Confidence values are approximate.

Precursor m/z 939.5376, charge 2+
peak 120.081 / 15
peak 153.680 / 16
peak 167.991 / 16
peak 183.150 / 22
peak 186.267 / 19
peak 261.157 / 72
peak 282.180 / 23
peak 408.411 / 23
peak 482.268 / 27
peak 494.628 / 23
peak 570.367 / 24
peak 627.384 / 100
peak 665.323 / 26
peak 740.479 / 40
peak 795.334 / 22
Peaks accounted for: y2 (261.157), y5 (570.367), y6 (627.384), y7 (740.479), b5 (482.268), b7-H2O (665.323)
Candidates:
- (-17.03)-QLSGLNSLQTIIGPLVNK: 90%
Monoisotopic mass: 1877.0622 Da
Precursor error: -0.8 ppm
Backbone bonds with an ion: 5 of 17
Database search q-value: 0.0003
Precursor neutral mass: 1877.061 Da

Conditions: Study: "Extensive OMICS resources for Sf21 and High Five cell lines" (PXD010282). Species in the dataset: Spodoptera frugiperda and Trichoplusia ni. Sample conditions: strain: High Five; material: cells; extract: tryptic peptides, high pH reversed-phase prefractionated; method: MaxQuant Andromeda peak list, HCD FTMS. The protein sample was treated with trypsin for digestion. Multiply charged fragments may be listed at their singly charged m/z, since the data were charge-deconvoluted.